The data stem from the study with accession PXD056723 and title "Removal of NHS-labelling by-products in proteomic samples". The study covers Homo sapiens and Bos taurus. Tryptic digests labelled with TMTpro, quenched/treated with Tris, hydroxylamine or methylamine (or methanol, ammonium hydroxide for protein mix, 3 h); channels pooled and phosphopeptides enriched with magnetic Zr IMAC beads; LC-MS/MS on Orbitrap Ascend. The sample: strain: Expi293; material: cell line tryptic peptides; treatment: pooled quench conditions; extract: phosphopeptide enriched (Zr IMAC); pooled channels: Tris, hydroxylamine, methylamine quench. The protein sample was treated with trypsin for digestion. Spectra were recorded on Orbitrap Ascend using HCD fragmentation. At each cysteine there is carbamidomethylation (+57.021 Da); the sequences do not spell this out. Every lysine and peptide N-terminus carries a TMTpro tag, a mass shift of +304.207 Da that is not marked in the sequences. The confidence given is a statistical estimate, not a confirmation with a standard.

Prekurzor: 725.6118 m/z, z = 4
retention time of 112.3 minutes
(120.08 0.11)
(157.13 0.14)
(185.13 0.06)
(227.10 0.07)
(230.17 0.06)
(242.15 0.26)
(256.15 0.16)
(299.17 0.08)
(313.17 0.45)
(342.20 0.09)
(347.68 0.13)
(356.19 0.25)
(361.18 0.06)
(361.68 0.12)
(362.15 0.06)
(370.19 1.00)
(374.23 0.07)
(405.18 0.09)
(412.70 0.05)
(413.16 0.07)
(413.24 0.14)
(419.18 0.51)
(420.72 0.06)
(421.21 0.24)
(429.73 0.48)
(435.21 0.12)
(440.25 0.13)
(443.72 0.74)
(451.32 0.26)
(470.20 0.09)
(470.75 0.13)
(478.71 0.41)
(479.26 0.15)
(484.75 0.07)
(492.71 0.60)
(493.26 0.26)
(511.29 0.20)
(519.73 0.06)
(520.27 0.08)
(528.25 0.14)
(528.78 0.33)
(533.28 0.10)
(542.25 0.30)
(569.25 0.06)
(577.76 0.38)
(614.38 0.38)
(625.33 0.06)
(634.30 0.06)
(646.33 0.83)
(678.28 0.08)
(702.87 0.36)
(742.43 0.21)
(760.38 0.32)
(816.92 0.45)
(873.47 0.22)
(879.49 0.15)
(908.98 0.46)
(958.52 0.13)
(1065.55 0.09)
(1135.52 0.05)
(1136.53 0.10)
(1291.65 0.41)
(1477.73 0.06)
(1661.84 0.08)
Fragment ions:
* 120.08 = immonium F
* 157.13 = int. AI-CO
* 185.13 = int. AI
* 227.10 = int. PE
* 256.15 = b2-H3PO4 2+
* 313.17 = b3-H3PO4 2+
* 342.20 = int. ILD
* 361.18 = int. NFV
* 362.15 = b3 2+
* 370.19 = b4-H3PO4 2+
* 413.16 = int. PEGE
* 413.24 = int. AILD
* 419.18 = b4 2+
* 440.25 = y4 2+
* 443.72 = b5-H3PO4 2+
* 451.32 = y1
* 492.71 = b5 2+
* 493.26 = b6-H3PO4 2+
* 511.29 = b2-H3PO4
* 528.78 = b7-H3PO4 2+
* 533.28 = y6 2+
* 542.25 = b6 2+
* 569.25 = b7-NH3 2+
* 577.76 = b7 2+
* 614.38 = y2
* 625.33 = b3-H3PO4
* 634.30 = b8 2+
* 646.33 = y8 2+
* 678.28 = int. PEGEHQ
* 702.87 = y9 2+
* 742.43 = y3
* 760.38 = y10 2+
* 816.92 = y11 2+
* 873.47 = y12 2+
* 879.49 = y4
* 908.98 = y13 2+
* 958.52 = y14 2+
* 1065.55 = y6
* 1291.65 = y8
Proposed peptide: S(ph)HNNFVAILDLPEGEHQYK
Assignment confidence: very strong
Mass error: -13.1 ppm; Residues whose order the peaks leave open: S1-N3, P12-E13, G14-E15